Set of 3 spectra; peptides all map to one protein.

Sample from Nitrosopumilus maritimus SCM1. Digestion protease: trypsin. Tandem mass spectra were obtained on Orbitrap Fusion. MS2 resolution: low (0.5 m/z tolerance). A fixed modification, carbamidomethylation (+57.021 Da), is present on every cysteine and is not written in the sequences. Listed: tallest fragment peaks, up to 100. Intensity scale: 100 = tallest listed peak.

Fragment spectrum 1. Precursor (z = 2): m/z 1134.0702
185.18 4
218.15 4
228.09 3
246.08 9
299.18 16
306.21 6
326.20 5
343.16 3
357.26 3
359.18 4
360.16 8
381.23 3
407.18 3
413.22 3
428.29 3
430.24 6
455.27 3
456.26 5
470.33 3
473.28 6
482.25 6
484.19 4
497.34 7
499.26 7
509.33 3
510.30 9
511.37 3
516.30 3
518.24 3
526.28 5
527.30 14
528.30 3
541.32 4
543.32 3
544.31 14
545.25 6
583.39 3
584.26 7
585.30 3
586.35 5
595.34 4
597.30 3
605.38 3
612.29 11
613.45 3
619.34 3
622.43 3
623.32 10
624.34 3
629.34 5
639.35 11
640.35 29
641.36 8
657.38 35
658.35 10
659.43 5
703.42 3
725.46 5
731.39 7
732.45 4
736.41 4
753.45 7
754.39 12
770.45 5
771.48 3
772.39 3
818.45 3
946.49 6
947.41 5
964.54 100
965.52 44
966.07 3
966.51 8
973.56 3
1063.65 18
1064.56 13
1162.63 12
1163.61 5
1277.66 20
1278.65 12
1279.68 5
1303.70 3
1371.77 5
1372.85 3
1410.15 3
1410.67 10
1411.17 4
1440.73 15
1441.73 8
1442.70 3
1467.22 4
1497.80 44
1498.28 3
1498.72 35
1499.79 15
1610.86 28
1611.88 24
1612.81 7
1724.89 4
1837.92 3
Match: ALNMNIIGYDVVPIDEEFSK
Probability: 0.99
Labelled peaks: 185.18: b2 | 299.18: b3 | 381.23: y3 | 413.22: b4-NH3 | 430.24: b4 | 510.30: y4 | 511.37: y4 iso1 | 516.30: a5 | 526.28: b5-H2O | 527.30: b5-NH3 | 528.30: b5-NH3 iso1 | 544.31: b5 | 545.25: b5 iso1 | 629.34: a6 | 639.35: y5 or b6-H2O | 640.35: b6-NH3 | 641.36: b6-NH3 iso1 | 657.38: b6 | 658.35: b6 iso1 | 736.41: y6-H2O | 753.45: b7-NH3 | 754.39: y6 | 770.45: b7 | 771.48: b7 iso1 | 946.49: y8-H2O | 964.54: y8 | 965.52: y8 iso1 | 973.56: b9-NH3 | 1063.65: y9 | 1064.56: y9 iso1 | 1162.63: y10 | 1163.61: y10 iso1 | 1277.66: y11 | 1278.65: y11 iso1 | 1303.70: b12 | 1440.73: y12 | 1441.73: y12 iso1 | 1497.80: y13 | 1610.86: y14 | 1837.92: y16

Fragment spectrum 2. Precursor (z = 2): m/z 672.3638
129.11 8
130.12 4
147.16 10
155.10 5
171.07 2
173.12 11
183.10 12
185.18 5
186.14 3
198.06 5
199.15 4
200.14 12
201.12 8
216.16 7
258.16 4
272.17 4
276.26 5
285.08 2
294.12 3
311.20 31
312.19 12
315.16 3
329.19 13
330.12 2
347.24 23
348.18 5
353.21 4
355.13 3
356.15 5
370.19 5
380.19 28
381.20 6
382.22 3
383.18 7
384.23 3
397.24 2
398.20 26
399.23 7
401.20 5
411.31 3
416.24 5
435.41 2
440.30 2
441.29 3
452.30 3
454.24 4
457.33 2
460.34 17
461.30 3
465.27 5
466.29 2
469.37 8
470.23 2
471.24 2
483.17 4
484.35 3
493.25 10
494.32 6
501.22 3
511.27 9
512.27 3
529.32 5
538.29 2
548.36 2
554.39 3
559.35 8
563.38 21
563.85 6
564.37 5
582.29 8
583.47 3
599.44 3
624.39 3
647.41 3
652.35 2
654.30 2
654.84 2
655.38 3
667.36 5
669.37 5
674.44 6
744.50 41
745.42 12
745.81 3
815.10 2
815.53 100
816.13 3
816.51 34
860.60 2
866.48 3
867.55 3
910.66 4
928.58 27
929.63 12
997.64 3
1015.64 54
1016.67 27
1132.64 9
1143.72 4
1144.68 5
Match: EAQSLAANVIAEK
Probability: 0.99
Labelled peaks: 129.11: y1-H2O | 147.16: y1 | 173.12: a2 | 183.10: b2-H2O | 201.12: b2 | 258.16: y2-H2O | 276.26: y2 | 311.20: b3-H2O | 329.19: b3 | 347.24: y3 | 398.20: b4-H2O | 416.24: b4 | 460.34: y4 | 461.30: y4 iso1 | 501.22: a5 | 511.27: b5-H2O | 529.32: b5 | 559.35: y5 | 563.38: y11-H2O^2 | 582.29: b6-H2O | 583.47: b6-H2O iso1 | 654.30: b7-NH3 | 655.38: y6-H2O | 744.50: y7 | 745.42: y7 iso1 | 815.53: y8 | 866.48: b9-H2O | 867.55: b9-NH3 | 910.66: y9-H2O | 928.58: y9 | 929.63: y9 iso1 | 1015.64: y10 | 1016.67: y10 iso1 | 1143.72: y11

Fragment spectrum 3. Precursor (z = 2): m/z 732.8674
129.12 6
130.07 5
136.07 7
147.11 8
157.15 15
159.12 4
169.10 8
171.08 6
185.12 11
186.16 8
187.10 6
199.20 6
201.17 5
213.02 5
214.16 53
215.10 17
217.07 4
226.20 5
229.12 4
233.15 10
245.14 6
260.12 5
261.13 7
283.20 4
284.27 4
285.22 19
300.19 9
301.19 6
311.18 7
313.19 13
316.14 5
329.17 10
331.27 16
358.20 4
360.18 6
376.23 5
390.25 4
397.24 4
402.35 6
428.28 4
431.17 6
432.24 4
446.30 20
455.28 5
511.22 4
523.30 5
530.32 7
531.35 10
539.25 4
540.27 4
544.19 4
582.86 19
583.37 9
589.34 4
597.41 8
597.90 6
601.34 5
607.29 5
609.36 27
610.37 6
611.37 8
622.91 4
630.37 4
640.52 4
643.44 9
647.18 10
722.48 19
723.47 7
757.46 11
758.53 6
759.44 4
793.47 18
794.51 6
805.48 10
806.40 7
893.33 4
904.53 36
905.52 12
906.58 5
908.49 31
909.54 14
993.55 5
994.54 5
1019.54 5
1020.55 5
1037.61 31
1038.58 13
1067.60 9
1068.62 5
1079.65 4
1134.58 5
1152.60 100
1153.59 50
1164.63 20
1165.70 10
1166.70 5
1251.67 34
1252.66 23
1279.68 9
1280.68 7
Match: GGVVDEDALYDALK
Probability: 0.99
Labelled peaks: 129.12: y1-H2O | 136.07: Imm-Y | 147.11: y1 | 214.16: b3 | 285.22: a4 | 313.19: b4 | 331.27: y3 | 397.24: y7^2 | 446.30: y4 | 539.25: b6-H2O | 609.36: y5 | 610.37: y5 iso1 | 722.48: y6 | 723.47: y6 iso1 | 793.47: y7 | 794.51: y7 iso1 | 908.49: y8 | 909.54: y8 iso1 | 1037.61: y9 | 1038.58: y9 iso1 | 1152.60: y10 | 1153.59: y10 iso1 | 1251.67: y11 | 1252.66: y11 iso1

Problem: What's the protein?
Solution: D-isomer specific 2-hydroxyacid dehydrogenase NAD-binding (Nmar_1258, A9A1H5).

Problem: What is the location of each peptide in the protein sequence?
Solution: ALNMNIIGYDVVPIDEEFSK (164-183), GGVVDEDALYDALK (236-249), EAQSLAANVIAEK (289-301).

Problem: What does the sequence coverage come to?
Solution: Sequence coverage: 47/310 residues, 15%.